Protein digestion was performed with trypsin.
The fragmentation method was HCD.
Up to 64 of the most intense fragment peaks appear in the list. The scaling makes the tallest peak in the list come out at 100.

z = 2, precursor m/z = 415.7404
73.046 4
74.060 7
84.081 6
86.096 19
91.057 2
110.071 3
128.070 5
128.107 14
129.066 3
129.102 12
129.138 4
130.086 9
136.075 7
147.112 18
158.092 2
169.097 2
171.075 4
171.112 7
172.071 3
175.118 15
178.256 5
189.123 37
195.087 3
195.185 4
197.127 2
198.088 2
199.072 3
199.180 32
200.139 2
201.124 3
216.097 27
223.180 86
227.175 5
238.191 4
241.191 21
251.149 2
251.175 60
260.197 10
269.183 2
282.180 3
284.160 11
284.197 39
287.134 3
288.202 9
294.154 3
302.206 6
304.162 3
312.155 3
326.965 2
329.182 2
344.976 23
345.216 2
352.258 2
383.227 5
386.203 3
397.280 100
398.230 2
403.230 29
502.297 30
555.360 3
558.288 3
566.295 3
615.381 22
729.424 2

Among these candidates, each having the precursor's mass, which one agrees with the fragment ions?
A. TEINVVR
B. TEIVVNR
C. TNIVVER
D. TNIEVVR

Selected: C, TNIVVER.

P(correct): 99%
Annotated peaks:
502.30,y4
403.23,y3
216.10,b2
615.38,y5
86.10,imm L/I
175.12,y1
74.06,a1
304.16,y2
199.07,b2-17
312.16,b3-17
386.20,y3-17
287.13,y2-17
329.18,b3
729.42,y6
198.09,b2-18
158.09,y1-17